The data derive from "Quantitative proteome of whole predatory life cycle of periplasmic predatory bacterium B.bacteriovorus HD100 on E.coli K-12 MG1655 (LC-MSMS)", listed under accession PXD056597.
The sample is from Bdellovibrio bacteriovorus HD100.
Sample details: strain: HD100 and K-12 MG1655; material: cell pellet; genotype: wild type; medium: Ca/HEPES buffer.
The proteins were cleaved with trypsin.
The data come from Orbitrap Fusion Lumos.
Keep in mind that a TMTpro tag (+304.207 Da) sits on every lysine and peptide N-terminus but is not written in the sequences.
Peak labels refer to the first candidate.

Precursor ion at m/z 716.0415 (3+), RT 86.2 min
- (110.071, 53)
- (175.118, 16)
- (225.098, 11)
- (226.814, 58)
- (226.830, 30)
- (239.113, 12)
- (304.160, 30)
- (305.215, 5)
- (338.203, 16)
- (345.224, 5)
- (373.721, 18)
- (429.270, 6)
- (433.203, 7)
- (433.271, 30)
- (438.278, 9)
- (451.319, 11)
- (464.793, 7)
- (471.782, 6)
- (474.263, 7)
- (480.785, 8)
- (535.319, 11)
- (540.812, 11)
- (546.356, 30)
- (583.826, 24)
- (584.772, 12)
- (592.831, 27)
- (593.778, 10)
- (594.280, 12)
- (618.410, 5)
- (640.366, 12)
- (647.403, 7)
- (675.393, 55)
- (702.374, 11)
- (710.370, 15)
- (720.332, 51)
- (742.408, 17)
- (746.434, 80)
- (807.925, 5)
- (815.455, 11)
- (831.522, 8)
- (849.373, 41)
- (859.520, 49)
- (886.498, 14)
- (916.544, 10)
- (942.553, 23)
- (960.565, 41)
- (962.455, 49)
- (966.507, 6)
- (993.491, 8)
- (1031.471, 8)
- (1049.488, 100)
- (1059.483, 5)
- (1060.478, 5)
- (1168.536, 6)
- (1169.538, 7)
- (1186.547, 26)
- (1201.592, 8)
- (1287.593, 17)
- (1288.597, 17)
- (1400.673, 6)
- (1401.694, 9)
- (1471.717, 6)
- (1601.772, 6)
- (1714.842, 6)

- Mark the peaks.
  175.118 [y1] | 304.160 [y2] | 433.203 [y3] | 720.332 [y6] | 849.373 [y7] | 962.455 [y8] | 1049.488 [y9] | 1186.547 [y10] | 593.778 [y10^2] | 1287.593 [y11] | 1400.673 [y12] | 1471.717 [y13] | 433.271 [b1] | 546.356 [b2] | 675.393 [b3] | 746.434 [b4] | 859.520 [b5] | 960.565 [b6] | 592.831 [b8^2] | 742.408 [b11^2] | 807.925 [b12^2] | 1031.471 [y9-H2O] | 1168.536 [y10-H2O] | 584.772 [y10-H2O^2] | 942.553 [b6-H2O] | 583.826 [b8-H2O^2] | 640.366 [b9-H2O^2] | 647.403 [a3] | 831.522 [a5] | 710.370 [p-NH3^3] | 225.098 [HS internal] | 239.113 [TH internal] | 110.071 [immonium H] | 305.215 [cleaved tag] | 594.280 [y10^2 iso1] | 1169.538 [y10-H2O iso1] | 1288.597 [y11 iso1]

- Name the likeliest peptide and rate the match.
  QLEALTHSLEGMVEER (0.99)

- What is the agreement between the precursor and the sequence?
  Error -1.6 ppm vs. calculated m/z 716.0426.

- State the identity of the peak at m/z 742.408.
  Peak at m/z 742.408, assigned b11^2: the first 11 residues (QLEALTHSLEG), charge 2+.